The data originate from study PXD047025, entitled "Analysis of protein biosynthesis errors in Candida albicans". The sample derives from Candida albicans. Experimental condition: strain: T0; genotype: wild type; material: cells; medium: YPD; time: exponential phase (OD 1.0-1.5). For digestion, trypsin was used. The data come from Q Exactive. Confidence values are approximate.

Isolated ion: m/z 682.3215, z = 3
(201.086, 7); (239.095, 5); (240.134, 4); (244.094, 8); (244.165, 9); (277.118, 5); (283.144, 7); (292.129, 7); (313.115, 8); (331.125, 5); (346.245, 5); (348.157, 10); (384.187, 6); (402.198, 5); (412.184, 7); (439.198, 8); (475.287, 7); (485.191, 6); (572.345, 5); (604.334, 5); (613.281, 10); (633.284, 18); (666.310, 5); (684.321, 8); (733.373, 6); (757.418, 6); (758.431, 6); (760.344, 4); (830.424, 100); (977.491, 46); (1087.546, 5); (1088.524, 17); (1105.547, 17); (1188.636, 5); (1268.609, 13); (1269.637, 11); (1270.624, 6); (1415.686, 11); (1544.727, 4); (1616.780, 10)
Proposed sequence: AGDSVAEFYQFPEEEKAK
Conf.: firm
Mods: none
Elemental formula: C92H133N21O32
Monoisotopic mass: 2043.9426 Da
Error: +0.1 ppm
Intensity explained: 74%
Backbone bonds with an ion: 12 of 17
Peak assignments:
mz,ion
346.245,y3
475.287,y4
604.334,y5
733.373,y6
830.424,y7
977.491,y8
1105.547,y9
1268.609,y10
1415.686,y11
1544.727,y12
244.094,b3
331.125,b4
1087.546,y9-H2O
1088.524,y9-NH3
313.115,b4-H2O
412.184,b5-H2O
201.086,internal AE
277.118,internal EF
292.129,internal YQ
348.157,internal AEF
439.198,internal FYQ
485.191,internal PEEE
613.281,internal PEEEK
684.321,internal PEEEKA